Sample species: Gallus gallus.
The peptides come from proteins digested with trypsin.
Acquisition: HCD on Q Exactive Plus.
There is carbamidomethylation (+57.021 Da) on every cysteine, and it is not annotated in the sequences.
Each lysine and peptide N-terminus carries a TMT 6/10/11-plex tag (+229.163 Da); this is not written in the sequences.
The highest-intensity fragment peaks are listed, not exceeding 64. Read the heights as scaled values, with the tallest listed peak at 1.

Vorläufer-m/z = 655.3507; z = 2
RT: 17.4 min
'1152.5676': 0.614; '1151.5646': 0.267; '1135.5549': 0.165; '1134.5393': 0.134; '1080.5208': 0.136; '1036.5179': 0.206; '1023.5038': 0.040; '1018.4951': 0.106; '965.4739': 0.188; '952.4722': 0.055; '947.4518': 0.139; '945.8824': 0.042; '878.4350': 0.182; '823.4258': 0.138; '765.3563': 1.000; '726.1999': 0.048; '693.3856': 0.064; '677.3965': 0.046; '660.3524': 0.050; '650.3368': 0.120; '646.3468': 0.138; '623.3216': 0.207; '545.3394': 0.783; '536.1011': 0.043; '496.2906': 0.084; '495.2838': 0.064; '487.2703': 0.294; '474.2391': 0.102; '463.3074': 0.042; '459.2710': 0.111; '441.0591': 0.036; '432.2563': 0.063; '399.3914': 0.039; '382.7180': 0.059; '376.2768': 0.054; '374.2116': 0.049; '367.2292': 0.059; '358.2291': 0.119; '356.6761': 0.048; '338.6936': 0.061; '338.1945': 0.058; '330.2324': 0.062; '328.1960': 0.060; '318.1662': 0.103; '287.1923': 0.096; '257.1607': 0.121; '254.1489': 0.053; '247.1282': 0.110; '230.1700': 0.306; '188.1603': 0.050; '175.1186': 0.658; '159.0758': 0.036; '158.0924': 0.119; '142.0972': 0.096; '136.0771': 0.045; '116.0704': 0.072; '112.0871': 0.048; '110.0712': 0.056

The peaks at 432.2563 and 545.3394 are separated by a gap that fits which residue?
The interval measures 113.0831 and matches leucine or isoleucine (L/I), residue mass 113.0841.

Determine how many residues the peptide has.
The peptide is 10 residues long.

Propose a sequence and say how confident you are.
GAEYDLSAVR - 99%

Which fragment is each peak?
112.0871 imm. R-NH3, 136.0771 imm. Y, 158.0924 y1-NH3, 159.0758 int SA, 175.1186 y1, 230.1700 tag ion, 257.1607 y2-NH3, 287.1923 b1, 328.1960 y3-NH3, 330.2324 a2, 358.2291 b2, 432.2563 y4, 459.2710 a3, 487.2703 b3, 545.3394 y5, 646.3468 parent-H2O²⁺, 650.3368 b4, 765.3563 b5, 823.4258 y7, 878.4350 b6, 947.4518 b7-H2O, 952.4722 y8, 965.4739 b7, 1018.4951 b8-H2O, 1023.5038 y9, 1036.5179 b8